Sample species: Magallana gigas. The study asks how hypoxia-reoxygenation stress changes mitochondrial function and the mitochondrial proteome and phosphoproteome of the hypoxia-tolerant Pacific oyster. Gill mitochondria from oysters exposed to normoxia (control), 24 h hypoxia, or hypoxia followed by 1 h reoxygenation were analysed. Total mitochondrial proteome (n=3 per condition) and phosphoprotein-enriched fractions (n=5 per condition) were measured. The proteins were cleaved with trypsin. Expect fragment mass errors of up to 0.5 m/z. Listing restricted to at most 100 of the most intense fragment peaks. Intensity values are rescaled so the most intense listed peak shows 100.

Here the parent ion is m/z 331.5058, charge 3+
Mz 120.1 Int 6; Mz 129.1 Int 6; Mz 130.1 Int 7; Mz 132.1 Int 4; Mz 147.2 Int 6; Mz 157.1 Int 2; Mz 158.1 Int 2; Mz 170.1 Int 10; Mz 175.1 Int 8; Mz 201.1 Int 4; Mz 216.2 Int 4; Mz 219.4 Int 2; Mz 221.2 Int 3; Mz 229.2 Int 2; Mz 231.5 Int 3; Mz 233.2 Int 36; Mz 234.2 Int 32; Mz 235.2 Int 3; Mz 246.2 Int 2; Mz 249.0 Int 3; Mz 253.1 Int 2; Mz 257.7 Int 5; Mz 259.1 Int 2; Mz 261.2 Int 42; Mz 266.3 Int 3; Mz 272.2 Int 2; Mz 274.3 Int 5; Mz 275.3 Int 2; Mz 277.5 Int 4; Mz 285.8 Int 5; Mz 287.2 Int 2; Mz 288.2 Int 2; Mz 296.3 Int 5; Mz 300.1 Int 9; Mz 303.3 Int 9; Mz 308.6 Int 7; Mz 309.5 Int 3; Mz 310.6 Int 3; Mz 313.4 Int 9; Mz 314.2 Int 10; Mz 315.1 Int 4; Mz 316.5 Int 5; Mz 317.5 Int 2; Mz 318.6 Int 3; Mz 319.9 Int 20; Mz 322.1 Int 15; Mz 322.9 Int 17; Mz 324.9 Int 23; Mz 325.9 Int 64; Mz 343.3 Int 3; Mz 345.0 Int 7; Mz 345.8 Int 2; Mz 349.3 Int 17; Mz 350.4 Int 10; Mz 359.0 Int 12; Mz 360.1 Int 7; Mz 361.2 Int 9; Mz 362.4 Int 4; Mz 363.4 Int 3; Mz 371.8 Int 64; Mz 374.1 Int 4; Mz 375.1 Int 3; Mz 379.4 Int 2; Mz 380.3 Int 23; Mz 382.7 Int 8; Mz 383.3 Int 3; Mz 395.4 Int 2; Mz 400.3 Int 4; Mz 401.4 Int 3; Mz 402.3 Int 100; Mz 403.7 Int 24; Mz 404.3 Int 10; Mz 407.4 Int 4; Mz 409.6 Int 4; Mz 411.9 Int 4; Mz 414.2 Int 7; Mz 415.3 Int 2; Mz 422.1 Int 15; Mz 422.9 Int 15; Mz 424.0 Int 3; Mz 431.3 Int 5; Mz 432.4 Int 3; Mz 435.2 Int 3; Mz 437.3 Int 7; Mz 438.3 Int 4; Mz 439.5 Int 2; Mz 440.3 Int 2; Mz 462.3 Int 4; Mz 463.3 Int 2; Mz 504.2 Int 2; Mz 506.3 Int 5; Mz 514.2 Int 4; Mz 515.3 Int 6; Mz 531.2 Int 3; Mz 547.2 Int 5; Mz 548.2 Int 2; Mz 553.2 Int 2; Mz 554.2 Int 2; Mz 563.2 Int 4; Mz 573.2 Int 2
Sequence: WKTDLDSK
Est. probability: 95%
Modified residues: none; Formula: C44H69N11O15; Calculated monoisotopic mass: 991.4975 Da; Error: -1.9 ppm; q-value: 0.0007; Observed mass: 991.496 Da
Marked peaks:
- 325.9: prec-H2O^3+
- 403.7: y_7^2+
- 380.3: b_6^2+
- 322.9: b_5^2+
- 349.3: y_3
- 175.1: y_3^2+
- 147.2: y_1
- 462.3: y_4